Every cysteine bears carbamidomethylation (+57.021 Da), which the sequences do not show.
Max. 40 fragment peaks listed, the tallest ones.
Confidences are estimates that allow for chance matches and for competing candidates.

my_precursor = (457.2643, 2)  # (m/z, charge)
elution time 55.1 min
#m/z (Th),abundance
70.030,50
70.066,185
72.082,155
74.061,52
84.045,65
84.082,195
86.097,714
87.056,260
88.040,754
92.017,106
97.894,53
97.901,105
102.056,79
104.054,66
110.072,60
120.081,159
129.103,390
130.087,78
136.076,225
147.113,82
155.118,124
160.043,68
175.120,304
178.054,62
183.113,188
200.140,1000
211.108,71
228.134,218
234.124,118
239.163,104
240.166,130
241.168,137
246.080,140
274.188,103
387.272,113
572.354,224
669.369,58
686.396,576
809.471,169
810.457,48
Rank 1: NLNNALVR (99%)
Elemental formula: C38H68N14O12
Monoisotopic mass: 912.5141 Da
Precursor mass error: -0.1 ppm
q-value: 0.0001
Peak annotations: 72.082: immonium V, 86.097: immonium L/I, 87.056: a1, 175.120: y1, 200.140: a2, 211.108: b2-NH3, 228.134: b2, 274.188: y2, 387.272: y3, 572.354: y5, 669.369: y6-NH3, 686.396: y6

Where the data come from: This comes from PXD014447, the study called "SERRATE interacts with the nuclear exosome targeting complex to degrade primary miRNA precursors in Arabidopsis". Species: Arabidopsis thaliana. Flowers ground in liquid nitrogen, lysed, anti-GFP or anti-FLAG magnetic microbead IP (μMACS), elution, trypsin digestion; nanoLC-MS/MS on EASY-nanoLC-1000 with Q Exactive Plus; Mascot/Proline, spectral counting. Protein digestion was performed with trypsin.